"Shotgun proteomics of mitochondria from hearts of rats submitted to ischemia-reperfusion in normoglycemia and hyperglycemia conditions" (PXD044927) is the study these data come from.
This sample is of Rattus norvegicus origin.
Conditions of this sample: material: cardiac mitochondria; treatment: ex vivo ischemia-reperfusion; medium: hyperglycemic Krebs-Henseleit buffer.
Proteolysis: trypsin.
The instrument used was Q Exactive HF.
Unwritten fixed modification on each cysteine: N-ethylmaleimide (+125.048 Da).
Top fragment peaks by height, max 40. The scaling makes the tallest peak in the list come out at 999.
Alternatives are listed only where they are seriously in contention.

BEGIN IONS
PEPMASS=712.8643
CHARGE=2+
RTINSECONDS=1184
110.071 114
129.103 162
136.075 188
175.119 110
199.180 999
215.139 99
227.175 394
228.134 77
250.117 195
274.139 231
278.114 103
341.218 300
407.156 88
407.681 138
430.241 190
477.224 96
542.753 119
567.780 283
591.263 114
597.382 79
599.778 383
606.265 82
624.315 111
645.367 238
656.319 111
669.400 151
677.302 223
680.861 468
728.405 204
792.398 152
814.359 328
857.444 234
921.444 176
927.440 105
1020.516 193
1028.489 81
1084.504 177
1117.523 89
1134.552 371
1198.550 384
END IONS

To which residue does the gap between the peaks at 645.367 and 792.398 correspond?
The separation is 147.031, consistent with methionine (M) with oxidation at residue mass 147.035.

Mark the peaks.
{"199.180": "a2", "680.861": "precursor-CH4SO²⁺", "227.175": "b2", "1198.550": "y10", "599.778": "y10²⁺", "1134.552": "b9-NH3", "341.218": "b3", "567.780": "b9-NH3²⁺", "645.367": "y6", "857.444": "y8-CH4SO", "274.139": "y3", "728.405": "y7-CH4SO", "250.117": "int. NY-CO", "430.241": "y4", "136.075": "Y immonium", "1084.504": "y9", "921.444": "y8", "792.398": "y7", "542.753": "y9²⁺", "591.263": "y10-NH3²⁺", "656.319": "y11²⁺", "278.114": "int. NY", "407.156": "int. NYE", "228.134": "int. IN"}

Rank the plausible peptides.
LINYEM(ox)SKRPSA (0.99)
Probably co-isolated: GSSYTIHAEGNMR (2+), giving y1 175.119, y4 477.224, y5 606.265, y6 677.302, y7 814.359, y8 927.440, y9 1028.489